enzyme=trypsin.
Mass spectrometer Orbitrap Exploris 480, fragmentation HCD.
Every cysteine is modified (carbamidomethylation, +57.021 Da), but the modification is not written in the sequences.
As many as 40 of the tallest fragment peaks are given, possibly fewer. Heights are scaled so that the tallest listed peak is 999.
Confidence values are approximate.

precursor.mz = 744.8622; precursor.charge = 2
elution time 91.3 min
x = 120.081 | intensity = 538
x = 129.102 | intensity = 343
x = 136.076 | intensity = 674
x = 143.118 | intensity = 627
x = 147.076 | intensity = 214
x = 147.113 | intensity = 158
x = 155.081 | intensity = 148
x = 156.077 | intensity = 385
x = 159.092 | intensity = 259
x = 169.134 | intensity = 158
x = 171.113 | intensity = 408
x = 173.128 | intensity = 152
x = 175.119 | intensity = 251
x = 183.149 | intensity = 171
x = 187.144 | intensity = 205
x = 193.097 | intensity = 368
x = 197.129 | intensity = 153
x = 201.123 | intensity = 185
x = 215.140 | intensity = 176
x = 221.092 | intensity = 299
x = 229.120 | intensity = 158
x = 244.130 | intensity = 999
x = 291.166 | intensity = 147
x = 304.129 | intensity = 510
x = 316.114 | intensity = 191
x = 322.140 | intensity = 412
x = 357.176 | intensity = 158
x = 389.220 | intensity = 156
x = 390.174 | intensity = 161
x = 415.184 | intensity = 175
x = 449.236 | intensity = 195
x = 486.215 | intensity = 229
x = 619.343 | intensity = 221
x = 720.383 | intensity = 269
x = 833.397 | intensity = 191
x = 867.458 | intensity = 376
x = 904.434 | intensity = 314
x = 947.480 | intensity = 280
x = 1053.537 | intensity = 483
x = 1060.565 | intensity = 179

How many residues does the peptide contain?
Residue count: 14.

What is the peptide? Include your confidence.
AVEDAVALAMQYAH
Confidence: high

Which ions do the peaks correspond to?
136.076 immonium Y, 143.118 a2, 156.077 y1, 171.113 b2, 316.114 int(EDA), 357.176 int(DAVA), 390.174 y3, 415.184 b4, 486.215 b5, 833.397 y7, 904.434 y8

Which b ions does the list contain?
b2, b4 and b5.

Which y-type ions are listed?
y1, y3, y7 and y8.

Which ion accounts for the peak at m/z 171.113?
What appears at m/z 171.113 is b2, namely the first 2 residues (AV), charge 1+.